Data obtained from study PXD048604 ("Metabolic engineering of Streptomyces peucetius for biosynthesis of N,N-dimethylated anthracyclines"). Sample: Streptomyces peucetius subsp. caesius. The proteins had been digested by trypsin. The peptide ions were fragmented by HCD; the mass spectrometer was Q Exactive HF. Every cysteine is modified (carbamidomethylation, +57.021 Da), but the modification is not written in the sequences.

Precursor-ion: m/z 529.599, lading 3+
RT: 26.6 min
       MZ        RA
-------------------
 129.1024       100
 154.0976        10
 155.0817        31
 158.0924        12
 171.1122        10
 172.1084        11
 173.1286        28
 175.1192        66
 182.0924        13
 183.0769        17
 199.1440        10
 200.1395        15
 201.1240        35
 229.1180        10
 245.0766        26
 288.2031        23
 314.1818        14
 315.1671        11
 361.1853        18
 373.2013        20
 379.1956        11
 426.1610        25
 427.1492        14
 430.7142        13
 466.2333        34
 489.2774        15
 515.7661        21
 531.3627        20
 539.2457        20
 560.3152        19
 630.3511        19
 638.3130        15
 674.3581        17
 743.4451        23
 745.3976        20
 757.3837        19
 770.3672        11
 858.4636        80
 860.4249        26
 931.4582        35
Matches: {"QAEDIVADANAKADR": "firm"}
Chemical formula: C64H107N21O26
Calculated monoisotopic mass: 1585.7696 Da
Intensity explained: 59%
Source protein: Cellulose-binding protein (OGH68_25175, A0ABY6IFF8)
Protein positions: 238-252
Species: Streptomyces peucetius
Order not fixed by the main ion series: Q1-I5, A13-D14
Peak identities: y1 = 175.1192, y3 = 361.1853, y4 = 489.2774, y5 = 560.3152, y6 = 674.3581, y7 = 745.3976, y7++ = 373.2013, y8 = 860.4249, y8++ = 430.7142, y9 = 931.4582, y9++ = 466.2333, y10++ = 515.7661, y1-NH3 = 158.0924, b2-H2O = 182.0924, b2-NH3 = 183.0769, b4-H2O = 426.1610, b4-NH3 = 427.1492, b5-H2O = 539.2457, b6-H2O = 638.3130, a2 = 172.1084, int. VA = 171.1122, int. AK = 200.1395, int. DI-CO = 201.1240, int. DI = 229.1180, int. ED = 245.0766, int. NAK = 314.1818, int. KAD = 315.1671